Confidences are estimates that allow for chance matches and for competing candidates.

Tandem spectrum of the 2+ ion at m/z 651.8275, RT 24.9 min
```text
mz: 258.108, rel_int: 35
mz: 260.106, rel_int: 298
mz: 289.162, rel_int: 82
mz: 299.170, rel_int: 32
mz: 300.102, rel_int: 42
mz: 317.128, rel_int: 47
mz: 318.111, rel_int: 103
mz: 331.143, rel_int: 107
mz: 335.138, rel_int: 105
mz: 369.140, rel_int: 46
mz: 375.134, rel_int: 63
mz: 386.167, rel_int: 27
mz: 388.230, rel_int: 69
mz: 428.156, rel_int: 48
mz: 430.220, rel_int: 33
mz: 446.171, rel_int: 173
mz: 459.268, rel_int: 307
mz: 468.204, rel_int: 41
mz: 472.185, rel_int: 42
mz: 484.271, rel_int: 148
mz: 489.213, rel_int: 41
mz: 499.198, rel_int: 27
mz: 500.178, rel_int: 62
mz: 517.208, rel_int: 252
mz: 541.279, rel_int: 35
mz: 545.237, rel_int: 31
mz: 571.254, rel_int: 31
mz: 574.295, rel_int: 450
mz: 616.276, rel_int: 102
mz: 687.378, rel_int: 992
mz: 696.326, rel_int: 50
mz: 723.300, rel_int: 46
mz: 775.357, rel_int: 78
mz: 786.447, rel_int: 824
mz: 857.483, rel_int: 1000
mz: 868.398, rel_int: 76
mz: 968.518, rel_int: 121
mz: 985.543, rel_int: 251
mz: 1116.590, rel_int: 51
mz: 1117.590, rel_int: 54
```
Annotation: 289.162 y2 +NR, 388.230 y3 +V, 459.268 y4 +A, 574.295 y5 +D, 687.378 y6 +I, 786.447 y7 +V, 857.483 y8 +A, 985.543 y9 +Q, 1116.590 y10 +M, 318.111 b3 +ADM, 446.171 b4 +Q, 517.208 b5 +A, 616.276 b6 +V, 968.518 y9-NH3, 484.271 y9-H2O++, 300.102 b3-H2O, 428.156 b4-H2O, 499.198 b5-H2O, 500.178 b5-NH3, 489.213 a5, 260.106 MQ internal, 299.170 QAV internal, 331.143 MQA internal, 375.134 DMQ internal, 1117.590 y10 iso1
Proposed peptide: ADMQAVIDAVNR
Match confidence: 99%
Runners-up: n/a
Calculated mass: 1301.6398 Da
Share of listed intensity explained: 89%
Precursor neutral mass: 1301.640 Da
Cleavage: one end was not made by the enzyme

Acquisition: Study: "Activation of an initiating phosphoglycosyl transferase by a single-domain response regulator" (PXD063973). The sample originates from Myxococcus xanthus DK 1622. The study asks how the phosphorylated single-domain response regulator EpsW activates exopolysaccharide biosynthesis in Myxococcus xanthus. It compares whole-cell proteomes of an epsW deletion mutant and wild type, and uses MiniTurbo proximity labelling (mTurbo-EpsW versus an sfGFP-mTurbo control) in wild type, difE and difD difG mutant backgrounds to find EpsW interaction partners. Sample details: strain: DK1622 background; material: cells. Peptides were generated by digestion with trypsin. Mass spectrometer: Orbitrap Exploris 480. Fragmentation method: HCD.